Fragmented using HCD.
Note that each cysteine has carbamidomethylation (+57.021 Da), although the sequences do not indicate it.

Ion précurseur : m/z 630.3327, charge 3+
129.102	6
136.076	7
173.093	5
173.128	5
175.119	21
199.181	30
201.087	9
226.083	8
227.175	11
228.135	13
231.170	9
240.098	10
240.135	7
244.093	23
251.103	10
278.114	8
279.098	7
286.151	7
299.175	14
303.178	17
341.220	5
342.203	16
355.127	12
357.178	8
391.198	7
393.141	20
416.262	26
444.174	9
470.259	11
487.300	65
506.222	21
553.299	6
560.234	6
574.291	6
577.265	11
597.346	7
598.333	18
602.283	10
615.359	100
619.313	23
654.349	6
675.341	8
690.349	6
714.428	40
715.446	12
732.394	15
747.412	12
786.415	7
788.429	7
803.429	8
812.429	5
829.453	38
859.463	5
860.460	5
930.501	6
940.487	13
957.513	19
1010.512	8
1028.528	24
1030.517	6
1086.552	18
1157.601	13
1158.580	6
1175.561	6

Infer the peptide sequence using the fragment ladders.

The precursor has m/z 630.3327 and charge 3+, which gives a neutral mass of 1887.976 Da.

y ions: C-terminus first, starting mass water plus a proton (19.018):
y1 175.119: +156.101 = R
y2 303.178: +128.059 = Q
y3 416.262: +113.084 = L/I
y4 487.300: +71.038 = A
y5 615.359: +128.059 = Q
y6 714.428: +99.069 = V
y7 829.453: +115.025 = D
y8 957.513: +128.060 = Q
y9 1086.552: +129.039 = E
y10 1157.601: +71.049 = A
What remains between the final y ion and the whole peptide (MH+)? 731.38 = a stretch of undetermined residues

Stepping through the b ions from the N-terminus, beginning from a proton (1.007):
b2 227.175: +226.168 = tentatively L/I + L/I
b3 342.203: +115.028 = D
b5 619.313: +277.110 = perhaps N + Y (order unknown)
b6 732.394: +113.081 = L/I
b7 803.429: +71.035 = A
b? 1175.561: +372.132 = a stretch of undetermined residues

So far the sequence reads <226.168>D<277.110>LAEQDVQALQR, with masses in place of the unread parts. L is written for L/I.

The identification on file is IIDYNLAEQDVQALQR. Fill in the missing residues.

II accounts for the 226.168 gap (calc. 226.168).
YN accounts for the 277.110 gap (calc. 277.106).
Calculated mass 1887.969 Da; observed 1887.976 Da.

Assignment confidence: very strong, 99%
Identified fragments:
ion	m/z
Imm-Y	136.076
internal-AE-CO	173.093
y1	175.119
a2	199.181
internal-AE	201.087
b2	227.175
internal-NL	228.135
internal-QD	244.093
internal-DY-CO	251.103
internal-YN	278.114
internal-DY	279.098
y2-NH3	286.151
y2	303.178
b3	342.203
internal-YNL	391.198
internal-DYN	393.141
y3	416.262
internal-AEQD	444.174
y8-H2O++	470.259
y4	487.300
internal-IDYN	506.222
y5-NH3	598.333
b5-NH3	602.283
y5	615.359
b5	619.313
y6	714.428
b6	732.394
b7	803.429
y7-NH3	812.429
y7	829.453
y8-NH3	940.487
y8	957.513
y9	1086.552
y10	1157.601
b10	1175.561